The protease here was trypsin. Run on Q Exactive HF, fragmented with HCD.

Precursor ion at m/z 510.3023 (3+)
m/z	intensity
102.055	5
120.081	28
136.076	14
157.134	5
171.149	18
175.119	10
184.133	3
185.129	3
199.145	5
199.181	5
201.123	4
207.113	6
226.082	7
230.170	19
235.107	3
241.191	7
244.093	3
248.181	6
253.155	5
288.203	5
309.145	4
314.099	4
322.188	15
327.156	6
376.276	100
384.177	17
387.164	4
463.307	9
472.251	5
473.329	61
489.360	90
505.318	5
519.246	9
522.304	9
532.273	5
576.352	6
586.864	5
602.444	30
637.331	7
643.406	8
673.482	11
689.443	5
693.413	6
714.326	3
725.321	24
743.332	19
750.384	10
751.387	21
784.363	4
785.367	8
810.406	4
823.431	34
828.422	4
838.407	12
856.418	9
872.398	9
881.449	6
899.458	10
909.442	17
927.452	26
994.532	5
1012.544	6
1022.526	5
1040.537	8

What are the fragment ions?
y(1) +K(+229.16) (376.28), y(2) +L (489.36), y(3) +L (602.44), y(4) +A (673.48), y(8) 2+ (586.86), y(9) 2+ +L (643.41), b(2) +EN (244.09), b(6) (743.33), b(7) +I (856.42), b(8) +A (927.45), b(9) +L (1040.54), b(2)-H2O (226.08), b(6)-H2O (725.32), b(7)-H2O (838.41), b(8)-H2O (909.44), b(9)-H2O (1022.53), a(1) (102.06), a(7) (828.42), a(8) (899.46), a(9) (1012.54), internal-IA-CO (157.13), internal-IA (185.13), internal-DRD (387.16), whole tag (230.17)

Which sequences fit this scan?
{"ENLDRDIALLK(+229.16)": "high, 99%"}

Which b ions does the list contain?
b2, b6, b7, b8 and b9.